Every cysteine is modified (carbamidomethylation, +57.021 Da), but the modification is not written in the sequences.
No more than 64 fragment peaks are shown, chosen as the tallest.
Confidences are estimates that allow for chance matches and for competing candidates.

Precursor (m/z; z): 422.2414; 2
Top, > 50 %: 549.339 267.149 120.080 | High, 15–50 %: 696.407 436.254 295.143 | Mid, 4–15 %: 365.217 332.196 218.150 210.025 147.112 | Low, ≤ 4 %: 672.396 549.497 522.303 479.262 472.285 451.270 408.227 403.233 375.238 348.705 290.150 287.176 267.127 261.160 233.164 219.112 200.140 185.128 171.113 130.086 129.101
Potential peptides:
- FFIAFAK [confident, 99%]
Mods: none
Elemental formula: C45H62N8O8
Mass error: -1.0 ppm
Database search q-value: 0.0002
Neutral mass: 842.468 Da
Order taken from the database: none
Interpreted peaks: immonium F = 120.080, y1-H2O = 129.101, y1-NH3 = 130.086, y1 = 147.112, int(IA) = 185.128, y2-H2O = 200.140, y2 = 218.150, int(AF) = 219.112, int(FI-CO) = 233.164, int(FI) = 261.160, a2 = 267.149, int(AFA) = 290.150, b2 = 295.143, int(FIA) = 332.196, y6 2+ = 348.705, y3 = 365.217, int(IAFA) = 403.233, b3 = 408.227, y4 = 436.254, a4 = 451.270, b4 = 479.262, y5 = 549.339, y6 = 696.407

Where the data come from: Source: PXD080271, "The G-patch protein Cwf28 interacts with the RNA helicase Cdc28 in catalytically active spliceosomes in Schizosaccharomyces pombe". In terms of species, the sample is from Schizosaccharomyces pombe. Tandem affinity purification of Cwf28-TAP complexes; DTT reduction, iodoacetamide alkylation, overnight trypsin digestion, C18 microtip cleanup; nanoLC C18 60-min gradient on Orbitrap Elite, DDA Top15 HCD; technical duplicates; MaxQuant iBAQ. Recorded for this sample: strain: h- cwf28-TAP::KanMX4; genotype: Cwf28 C-terminally TAP-tagged; material: tandem affinity purification eluate from cells; treatment: bait: Cwf28-TAP; medium: YE + 5S, 32 °C; extract: tandem affinity purification, tryptic digest. For digestion, trypsin was used. Acquisition: HCD on LTQ Orbitrap Elite.